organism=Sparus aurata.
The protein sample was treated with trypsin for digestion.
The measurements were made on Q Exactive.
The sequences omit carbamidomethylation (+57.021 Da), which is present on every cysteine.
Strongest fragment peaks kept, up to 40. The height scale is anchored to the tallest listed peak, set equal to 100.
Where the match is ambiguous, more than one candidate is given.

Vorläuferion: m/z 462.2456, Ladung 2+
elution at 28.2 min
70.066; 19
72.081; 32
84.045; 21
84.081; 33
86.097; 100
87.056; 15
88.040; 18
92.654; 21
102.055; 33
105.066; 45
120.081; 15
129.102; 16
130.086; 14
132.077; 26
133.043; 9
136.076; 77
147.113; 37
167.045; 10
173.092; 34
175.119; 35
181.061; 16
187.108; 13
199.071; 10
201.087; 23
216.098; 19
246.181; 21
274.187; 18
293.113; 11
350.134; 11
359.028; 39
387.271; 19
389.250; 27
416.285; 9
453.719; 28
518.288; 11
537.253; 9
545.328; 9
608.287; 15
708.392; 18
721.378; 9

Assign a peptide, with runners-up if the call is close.
SQYEGIVK
Assignment confidence: very strong, 99%

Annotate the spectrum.
72.081 [imm V], 84.045 [imm E-H2O], 84.081 [imm K-NH3], 86.097 [imm L/I], 102.055 [imm E], 129.102 [y1-H2O], 130.086 [y1-NH3], 136.076 [imm Y], 147.113 [y1], 199.071 [b2-NH3], 216.098 [b2], 246.181 [y2], 350.134 [int. YEG], 416.285 [y4], 545.328 [y5], 708.392 [y6]

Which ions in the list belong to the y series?
y1, y2, y4, y5 and y6.